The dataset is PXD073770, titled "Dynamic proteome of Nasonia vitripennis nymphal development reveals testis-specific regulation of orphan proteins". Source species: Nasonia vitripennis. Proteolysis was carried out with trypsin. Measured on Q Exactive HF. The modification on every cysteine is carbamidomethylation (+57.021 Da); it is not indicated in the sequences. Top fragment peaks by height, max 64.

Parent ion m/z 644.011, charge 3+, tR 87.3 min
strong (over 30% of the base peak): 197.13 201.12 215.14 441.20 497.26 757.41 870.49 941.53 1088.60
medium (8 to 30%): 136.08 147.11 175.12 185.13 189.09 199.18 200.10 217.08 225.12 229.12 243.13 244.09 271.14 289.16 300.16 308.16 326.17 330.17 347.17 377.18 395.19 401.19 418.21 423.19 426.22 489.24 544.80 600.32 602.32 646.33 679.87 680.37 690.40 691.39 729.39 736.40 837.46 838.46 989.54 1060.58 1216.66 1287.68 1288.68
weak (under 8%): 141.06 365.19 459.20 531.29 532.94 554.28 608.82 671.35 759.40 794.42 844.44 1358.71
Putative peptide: ELTDLAAQFAILFAHNR (confidence 99%)
PTMs: none
Molecular formula: C88H136N24O25
Protein's organism: Nasonia vitripennis
Measured neutral mass: 1929.011 Da
Order not fixed by the main ion series: E1-L2, T3-D4, L12-F13
Interpreted peaks: 175.12 (y1); 185.13 (internal-LA); 189.09 (internal-TD-CO); 200.10 (internal-AQ); 201.12 (internal-DL-CO); 215.14 (a2); 217.08 (internal-TD); 225.12 (b2-H2O); 229.12 (internal-DL); 243.13 (b2); 271.14 (internal-AAQ); 289.16 (y2); 300.16 (internal-DLA); 326.17 (b3-H2O); 330.17 (internal-LTD); 347.17 (internal-AQF); 418.21 (internal-AAQF); 426.22 (y3); 441.20 (b4-H2O); 459.20 (b4); 497.26 (y4); 544.80 (y9^2); 554.28 (b5-H2O); 600.32 (y10-NH3^2); 608.82 (y10^2); 671.35 (y12-NH3^2); 679.87 (y12^2); 680.37 (y12^2 isotope); 736.40 (y13^2); 757.41 (y6); 844.44 (y15^2); 870.49 (y7); 941.53 (y8); 1088.60 (y9); 1216.66 (y10); 1287.68 (y11); 1288.68 (y11 isotope); 1358.71 (y12)